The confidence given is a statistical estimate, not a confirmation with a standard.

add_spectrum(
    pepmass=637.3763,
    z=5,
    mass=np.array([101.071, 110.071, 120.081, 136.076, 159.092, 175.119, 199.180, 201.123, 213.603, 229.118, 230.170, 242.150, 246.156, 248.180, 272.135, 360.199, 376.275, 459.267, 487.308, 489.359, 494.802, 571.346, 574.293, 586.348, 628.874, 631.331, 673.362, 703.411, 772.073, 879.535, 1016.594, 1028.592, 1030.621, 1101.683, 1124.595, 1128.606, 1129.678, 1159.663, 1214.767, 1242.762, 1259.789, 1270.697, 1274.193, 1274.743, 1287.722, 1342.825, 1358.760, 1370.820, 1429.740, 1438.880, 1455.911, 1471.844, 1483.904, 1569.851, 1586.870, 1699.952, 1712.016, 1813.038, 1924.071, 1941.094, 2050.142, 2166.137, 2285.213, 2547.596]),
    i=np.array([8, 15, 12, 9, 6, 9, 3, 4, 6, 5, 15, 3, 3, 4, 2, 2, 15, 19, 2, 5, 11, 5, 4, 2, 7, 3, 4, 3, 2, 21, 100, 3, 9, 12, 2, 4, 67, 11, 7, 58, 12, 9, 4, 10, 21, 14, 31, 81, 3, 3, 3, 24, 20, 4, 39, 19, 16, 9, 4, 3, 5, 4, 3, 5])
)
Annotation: 175.12 (y1), 360.20 (y3), 459.27 (y4), 574.29 (y5), 673.36 (y6), 1030.62 (y7), 1159.66 (y8), 1287.72 (y9), 1358.76 (y10), 1471.84 (y11), 1586.87 (y12), 1699.95 (y13), 1813.04 (y14), 1941.09 (y15), 879.54 (b3), 1016.59 (b4), 1129.68 (b5), 1242.76 (b6), 1370.82 (b7), 1483.90 (b8), 1712.02 (b10), 571.35 (b10^3+), 272.14 (y2-NH3), 1270.70 (y9-NH3), 1569.85 (y12-NH3), 1924.07 (y15-NH3), 1101.68 (a5), 1214.77 (a6), 1342.83 (a7), 1455.91 (a8), 201.12 (int LD-CO), 229.12 (int LD), 242.15 (int LQ), 487.31 (int EK(+229.16)), 101.07 (Q immonium), 110.07 (H immonium), 136.08 (Y immonium), 230.17 (tag ion)
Assignment: (+229.16)-K(+229.16)YEHLLQLLDLAQEK(+229.16)VDVANR (firm, 99%)
Modified residues: a TMT 6/10/11-plex tag on the N-terminus, a TMT 6/10/11-plex tag on K1 and a TMT 6/10/11-plex tag on K15
Elemental formula: C135[13C]12H243N34[15N]3O40
Theoretical neutral mass: 3181.8432 Da
Explained intensity: 83%
Cleavages seen: 17 of 20
Protein match: Periplakin (PPL, O60437)
Location: 596-616
Organism: Homo sapiens
Neutral mass: 3181.845 Da

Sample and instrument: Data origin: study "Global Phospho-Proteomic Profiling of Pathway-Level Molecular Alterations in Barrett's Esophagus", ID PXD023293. Source organism: Homo sapiens. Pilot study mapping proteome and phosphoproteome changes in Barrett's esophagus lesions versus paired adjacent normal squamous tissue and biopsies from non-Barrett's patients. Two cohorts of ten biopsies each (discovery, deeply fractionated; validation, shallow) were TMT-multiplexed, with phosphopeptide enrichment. Sample details: material: esophageal biopsy; multiplexed: Barrett's esophagus, paired adjacent normal and non-Barrett's control biopsies. Digestion of the proteins employed trypsin. Spectra were acquired on Q Exactive HF-X. Fragment m/z values are singly charged equivalents where a charge could be assigned, and as recorded otherwise.